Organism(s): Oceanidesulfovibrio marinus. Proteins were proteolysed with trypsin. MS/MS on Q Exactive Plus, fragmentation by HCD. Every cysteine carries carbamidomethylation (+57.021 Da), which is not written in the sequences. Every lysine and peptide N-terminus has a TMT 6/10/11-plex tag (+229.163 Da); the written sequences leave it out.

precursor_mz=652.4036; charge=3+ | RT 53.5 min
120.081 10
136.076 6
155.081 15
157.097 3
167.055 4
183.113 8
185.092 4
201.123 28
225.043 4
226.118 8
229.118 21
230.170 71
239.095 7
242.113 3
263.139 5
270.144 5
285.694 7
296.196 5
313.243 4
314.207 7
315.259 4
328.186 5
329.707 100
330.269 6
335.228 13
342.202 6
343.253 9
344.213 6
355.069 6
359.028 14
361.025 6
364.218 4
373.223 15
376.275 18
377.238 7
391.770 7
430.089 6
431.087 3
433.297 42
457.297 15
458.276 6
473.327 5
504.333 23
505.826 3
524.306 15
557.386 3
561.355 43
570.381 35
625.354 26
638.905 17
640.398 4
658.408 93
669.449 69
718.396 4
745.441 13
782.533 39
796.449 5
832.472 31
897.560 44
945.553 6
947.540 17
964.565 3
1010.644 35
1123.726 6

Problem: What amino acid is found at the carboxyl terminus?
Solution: K = lysine.

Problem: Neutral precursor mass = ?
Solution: The neutral mass is 1954.189 Da, from (m/z − 1.00728) × 3.

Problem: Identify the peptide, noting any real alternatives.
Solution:
1. NILVLN[+0.9840]LISSPGAGK (near certain, 99%)

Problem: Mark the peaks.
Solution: 155.081 is int(PG), 157.097 is int(SP-CO), 183.113 is int(IS-H2O), 185.092 is int(SP), 201.123 is int(IS), 226.118 is int(PGA), 229.118 is int(LN[+0.9840]), 230.170 is tag ion, 242.113 is int(SPG), 296.196 is int(LIS-H2O), 314.207 is int(LIS), 328.186 is int(VLN[+0.9840]), 329.707 is y5(2+), 342.202 is int(LN[+0.9840]L), 344.213 is b1, 364.218 is y6-H2O(2+), 373.223 is y6(2+), 376.275 is y1, 433.297 is y2, 457.297 is b2, 504.333 is y3, 561.355 is y4, 570.381 is b3, 658.408 is y5, 669.449 is b4, 745.441 is y6, 782.533 is b5, 832.472 is y7, 897.560 is b6, 945.553 is y8, 1010.644 is b7, 1123.726 is b8

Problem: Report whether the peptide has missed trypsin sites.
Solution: Zero.

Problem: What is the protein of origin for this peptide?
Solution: Hydrogenase accessory protein HypB (hypB, A0A6P1ZDI0), residues 28 to 42.

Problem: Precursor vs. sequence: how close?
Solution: Error +1.1 ppm vs. calculated m/z 652.4029.

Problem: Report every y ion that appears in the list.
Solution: y1, y2, y3, y4, y5, y6, y7 and y8.